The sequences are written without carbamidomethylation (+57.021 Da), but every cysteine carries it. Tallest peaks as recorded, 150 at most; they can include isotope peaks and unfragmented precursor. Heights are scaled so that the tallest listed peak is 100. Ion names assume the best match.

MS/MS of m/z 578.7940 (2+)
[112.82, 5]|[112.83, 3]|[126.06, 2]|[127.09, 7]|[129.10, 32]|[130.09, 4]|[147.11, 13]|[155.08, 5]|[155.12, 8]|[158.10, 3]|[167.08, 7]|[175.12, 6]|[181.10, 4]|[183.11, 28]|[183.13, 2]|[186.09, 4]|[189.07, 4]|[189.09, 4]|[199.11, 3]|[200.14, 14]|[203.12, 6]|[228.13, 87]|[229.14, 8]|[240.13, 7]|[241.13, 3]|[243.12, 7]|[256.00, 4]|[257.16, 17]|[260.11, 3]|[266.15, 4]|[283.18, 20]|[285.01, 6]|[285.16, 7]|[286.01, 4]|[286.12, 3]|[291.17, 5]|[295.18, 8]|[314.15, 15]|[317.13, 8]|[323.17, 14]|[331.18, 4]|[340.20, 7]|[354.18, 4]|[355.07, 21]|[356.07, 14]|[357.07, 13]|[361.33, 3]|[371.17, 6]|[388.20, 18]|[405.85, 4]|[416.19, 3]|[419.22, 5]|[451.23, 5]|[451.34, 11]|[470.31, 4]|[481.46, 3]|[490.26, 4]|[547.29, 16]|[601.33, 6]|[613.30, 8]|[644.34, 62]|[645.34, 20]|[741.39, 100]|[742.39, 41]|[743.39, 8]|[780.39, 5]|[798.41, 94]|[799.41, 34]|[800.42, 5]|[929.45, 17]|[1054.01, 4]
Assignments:
y1 +K 147.11
y3 +GS 291.17
y4 +Q 419.22
y5 +A 490.26
y6 +G 547.29
y7 +P 644.34
y8 +P 741.39
y9 +G 798.41
y10 +M 929.45
b3 +AGV 228.13
y1-H2O 129.10
y1-NH3 130.09
a3 200.14
int. GP-CO 127.09
int. GP 155.08
int. QG 186.09
int. MG 189.07
int. MGP 286.12
int. PPGA 323.17
int. PGAQ 354.18
int. PPGAQ 451.23
b3 isotope 229.14
y7 isotope 645.34
y8 isotope 742.39
y8 2nd isotope 743.39
y9 isotope 799.41
y9 2nd isotope 800.42
Peptide: AGVMGPPGAQGSK
Probability: 99%
Cleavages seen: 9 of 12 | Protein: Macrophage receptor MARCO (MARCO, Q9UEW3) | Position in protein: 267-279 | Organism: Homo sapiens | Order taken from the database: A1-V3, G11-S12

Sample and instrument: Organism of origin: Homo sapiens. The data were collected using HCD fragmentation.